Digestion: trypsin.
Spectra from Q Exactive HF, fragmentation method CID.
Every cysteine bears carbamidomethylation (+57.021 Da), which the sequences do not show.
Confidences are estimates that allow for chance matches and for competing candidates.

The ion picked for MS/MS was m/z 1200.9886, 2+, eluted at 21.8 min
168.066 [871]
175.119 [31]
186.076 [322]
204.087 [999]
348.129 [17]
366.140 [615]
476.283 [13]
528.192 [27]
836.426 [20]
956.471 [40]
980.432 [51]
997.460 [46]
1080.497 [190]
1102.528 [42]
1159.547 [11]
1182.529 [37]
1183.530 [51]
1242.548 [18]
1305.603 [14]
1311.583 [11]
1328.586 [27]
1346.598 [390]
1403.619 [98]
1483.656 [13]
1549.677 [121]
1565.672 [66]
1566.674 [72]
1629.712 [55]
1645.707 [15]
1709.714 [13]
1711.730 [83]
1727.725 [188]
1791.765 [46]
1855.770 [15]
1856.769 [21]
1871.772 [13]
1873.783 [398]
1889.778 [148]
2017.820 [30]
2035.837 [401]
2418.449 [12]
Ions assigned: HexNAc-2H2O oxonium at 168.066; y1 at 175.119; HexNAc-H2O oxonium at 186.076; HexNAc oxonium at 204.087; HexHexNAc oxonium at 366.140; y4 at 476.283; Hex2HexNAc oxonium at 528.192; Y0 at 997.460; Y1+Fuc at 1346.598; Y2 at 1403.619; Y2+Fuc at 1549.677; Y3 at 1565.672; Y3 M+1 at 1566.674; Y4 at 1727.725; Y5 at 1889.778
Likeliest peptide: EDYN(+1403.51)STLR
Match probability: 90%
Lower-ranked matches: none
Mods: an N-glycan of composition HexNAc3Hex4Fuc1 on N4 | Chemical formula: C95H153N15O56 | Calculated mass: 2399.9586 Da | Measured neutral mass: 2399.963 Da | Residues the ladder does not order: E1-N4, S5-L7